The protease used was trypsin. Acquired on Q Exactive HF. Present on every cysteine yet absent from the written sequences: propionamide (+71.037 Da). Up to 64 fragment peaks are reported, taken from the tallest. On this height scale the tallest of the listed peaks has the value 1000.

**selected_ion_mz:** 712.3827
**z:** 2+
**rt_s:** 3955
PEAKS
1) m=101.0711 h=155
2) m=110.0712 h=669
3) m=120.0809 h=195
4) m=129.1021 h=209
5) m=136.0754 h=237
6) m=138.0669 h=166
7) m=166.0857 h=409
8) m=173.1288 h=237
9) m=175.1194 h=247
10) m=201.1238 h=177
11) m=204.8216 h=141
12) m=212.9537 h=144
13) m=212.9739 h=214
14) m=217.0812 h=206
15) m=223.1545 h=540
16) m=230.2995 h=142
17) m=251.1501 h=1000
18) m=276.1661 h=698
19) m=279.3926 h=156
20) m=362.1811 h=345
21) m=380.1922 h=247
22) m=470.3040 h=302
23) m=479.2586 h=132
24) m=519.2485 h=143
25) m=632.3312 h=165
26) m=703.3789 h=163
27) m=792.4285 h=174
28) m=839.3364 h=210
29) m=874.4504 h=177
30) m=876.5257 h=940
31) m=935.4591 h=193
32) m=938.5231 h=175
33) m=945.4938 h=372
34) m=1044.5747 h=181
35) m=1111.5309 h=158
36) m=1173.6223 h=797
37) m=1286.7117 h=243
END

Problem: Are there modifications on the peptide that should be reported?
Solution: No, none to report.

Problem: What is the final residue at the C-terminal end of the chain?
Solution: That is arginine (R).

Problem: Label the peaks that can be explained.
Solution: y1+ +R at 175.1194, y2+ +T at 276.1661, y5+ +GAD at 519.2485, y6+ +L at 632.3312, y8+ +EI at 874.4504, y9+ +A at 945.4938, y10+ +V at 1044.5747, y11+ +E at 1173.6223, y12+ +L at 1286.7117, b2+ +HL at 251.1501, b3+ +E at 380.1922, b4+ +V at 479.2586, b7+ +AEI at 792.4285, b3-H2O+ at 362.1811, a2+ at 223.1545, p-H2O++ at 703.3789, internal DT at 217.0812, imm H at 110.0712

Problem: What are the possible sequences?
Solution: HLEVAEILGADTR
Confidence: secure, 99%

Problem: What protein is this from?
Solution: Hydroxyacid-oxoacid transhydrogenase, mitochondrial (ADHFE1, A6QP15), residues 379 to 391.

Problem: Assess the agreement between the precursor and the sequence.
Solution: The theoretical m/z is 712.3806, which gives an error of +2.9 ppm.

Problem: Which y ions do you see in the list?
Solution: y1, y2, y5, y6, y8, y9, y10, y11 and y12.

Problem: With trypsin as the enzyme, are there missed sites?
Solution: No site was missed.